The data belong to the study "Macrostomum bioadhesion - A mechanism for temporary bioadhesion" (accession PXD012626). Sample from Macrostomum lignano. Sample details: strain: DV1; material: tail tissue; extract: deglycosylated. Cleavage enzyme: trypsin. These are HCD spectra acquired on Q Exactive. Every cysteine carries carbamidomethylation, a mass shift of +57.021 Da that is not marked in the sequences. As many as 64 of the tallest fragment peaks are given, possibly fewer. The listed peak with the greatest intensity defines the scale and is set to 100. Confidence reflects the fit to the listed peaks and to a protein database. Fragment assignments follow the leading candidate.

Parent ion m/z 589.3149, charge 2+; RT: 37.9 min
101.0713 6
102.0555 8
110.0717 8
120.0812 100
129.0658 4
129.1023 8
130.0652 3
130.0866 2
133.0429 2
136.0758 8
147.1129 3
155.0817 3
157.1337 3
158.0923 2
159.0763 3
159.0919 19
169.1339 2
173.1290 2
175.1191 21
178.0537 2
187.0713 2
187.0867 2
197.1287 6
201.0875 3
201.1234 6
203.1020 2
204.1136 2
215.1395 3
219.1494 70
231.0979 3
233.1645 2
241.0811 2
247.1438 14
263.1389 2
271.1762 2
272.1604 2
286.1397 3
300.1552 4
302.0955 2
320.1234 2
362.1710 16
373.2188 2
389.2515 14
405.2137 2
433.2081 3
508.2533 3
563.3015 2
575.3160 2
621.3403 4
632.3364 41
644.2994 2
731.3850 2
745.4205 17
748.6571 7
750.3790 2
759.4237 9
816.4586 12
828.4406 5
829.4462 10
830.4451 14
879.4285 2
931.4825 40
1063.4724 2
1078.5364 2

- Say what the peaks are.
  175.1191 y1+ +R, 389.2515 y3+ +TI, 575.3160 y5+ +AD, 632.3364 y6+ +G, 745.4205 y7+ +I, 816.4586 y8+ +A, 931.4825 y9+ +D, 247.1438 b2+ +FV, 362.1710 b3+ +D, 433.2081 b4+ +A, 158.0923 y1-NH3+, 271.1762 y2-NH3+, 219.1494 a2+, 405.2137 a4+, 101.0713 int. GA-CO, 129.0658 int. GA, 159.0763 int. DA-CO, 187.0713 int. DA, 197.1287 int. TI-H2O, 215.1395 int. TI, 286.1397 int. VDA, 300.1552 int. DAI, 120.0812 F immonium

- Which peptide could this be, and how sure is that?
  {"FVDAIGADTIR": "secure, 99%"}

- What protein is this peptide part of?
  Major vault protein (A0A1I8HNY0), residues 824 to 834 (not unique: other genes encoding it, 3).